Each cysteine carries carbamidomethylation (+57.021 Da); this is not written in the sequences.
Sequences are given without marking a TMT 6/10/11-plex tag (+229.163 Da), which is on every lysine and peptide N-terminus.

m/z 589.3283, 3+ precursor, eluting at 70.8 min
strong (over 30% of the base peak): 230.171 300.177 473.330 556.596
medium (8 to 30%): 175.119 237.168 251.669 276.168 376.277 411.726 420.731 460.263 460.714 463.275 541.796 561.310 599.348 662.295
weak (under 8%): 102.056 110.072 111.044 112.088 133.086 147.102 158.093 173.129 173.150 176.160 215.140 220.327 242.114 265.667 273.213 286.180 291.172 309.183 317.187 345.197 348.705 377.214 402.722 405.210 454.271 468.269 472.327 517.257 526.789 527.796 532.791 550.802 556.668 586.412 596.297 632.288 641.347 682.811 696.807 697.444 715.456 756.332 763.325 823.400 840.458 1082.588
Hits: {"RGSS[+79.9663]PGSLEIPK": 0.98}
Calculated monoisotopic mass: 1764.9541 Da
Matched intensity: 55%
Bonds covered: 5 of 11
Source protein: Ral GTPase-activating protein subunit alpha-1 (Ralgapa1, Q6GYP7)
Protein positions: 857-868
Measured neutral mass: 1764.963 Da
Residues the ladder does not order: R1-S3, S4-L8
Explained peaks:
Imm-E 102.056
Imm-R-NH3 112.088
tag ion 230.171
y2++ 237.168
internal-PGS 242.114
b3++ 265.667
b4-H3PO4++ 300.177
b5-H3PO4++ 348.705
y1+ 376.277
b6-H3PO4++ 377.214
b7-H3PO4++ 420.731
b7-H2O++ 460.714
y2+ 473.330
b8-H2O++ 517.257
b9-H3PO4++ 541.796
precursor-H3PO4+++ 556.668
y3+ 586.412
b4-H3PO4+ 599.348
y4-H2O+ 697.444
y4+ 715.456
b7-H3PO4+ 840.458
b9-H3PO4+ 1082.588

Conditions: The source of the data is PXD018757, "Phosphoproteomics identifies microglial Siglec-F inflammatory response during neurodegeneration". This sample is of Mus musculus origin. Experimental condition: method: TMT labelled, phosphopeptide enrichment, LC-MS/MS. Digestion: trypsin. The technique used to fragment the peptides was HCD.